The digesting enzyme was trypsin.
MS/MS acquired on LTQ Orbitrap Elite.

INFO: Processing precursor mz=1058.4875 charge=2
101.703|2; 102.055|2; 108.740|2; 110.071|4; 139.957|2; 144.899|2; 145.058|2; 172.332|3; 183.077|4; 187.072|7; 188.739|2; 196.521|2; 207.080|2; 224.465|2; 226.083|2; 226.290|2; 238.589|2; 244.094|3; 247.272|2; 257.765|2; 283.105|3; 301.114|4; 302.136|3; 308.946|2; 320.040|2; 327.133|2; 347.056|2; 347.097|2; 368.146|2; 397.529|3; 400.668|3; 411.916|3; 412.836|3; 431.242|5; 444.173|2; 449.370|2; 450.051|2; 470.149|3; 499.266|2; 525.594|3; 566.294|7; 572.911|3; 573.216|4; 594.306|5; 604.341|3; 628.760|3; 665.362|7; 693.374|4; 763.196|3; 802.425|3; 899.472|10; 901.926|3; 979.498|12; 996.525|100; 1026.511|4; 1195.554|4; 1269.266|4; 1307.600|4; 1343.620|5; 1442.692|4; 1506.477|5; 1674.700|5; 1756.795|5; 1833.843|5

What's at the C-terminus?
Residue: arginine (R).

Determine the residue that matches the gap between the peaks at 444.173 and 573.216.
The interval measures 129.043 and matches glutamate (E), residue mass 129.043.

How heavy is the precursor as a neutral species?
A neutral mass of 2114.960 Da follows from (m/z − 1.00728) × 2.

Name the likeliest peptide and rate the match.
[Acetyl]-TGENETVTMDPPHVYVER, probability 99%

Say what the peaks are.
  566.29 y4
  665.36 y5 +V
  802.43 y6 +H
  899.47 y7 +P
  996.53 y8 +P
  444.17 b4
  573.22 b5 +E
  979.50 y8-17
  183.08 b2-18
  302.14 a3
  187.07 internal GE
  226.08 internal EN-18
  244.09 internal EN
  283.11 internal GEN-18
  301.11 internal GEN
  431.24 internal PPHV
  499.27 internal HVYV
  594.31 internal PPHVY
  693.37 internal PPHVYV
  102.06 imm. E
  110.07 imm. H

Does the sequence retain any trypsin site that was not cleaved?
Zero.

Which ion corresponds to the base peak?
You are looking at y8 at m/z 996.525, which corresponds to the last 8 residues (PPHVYVER), charge 1+.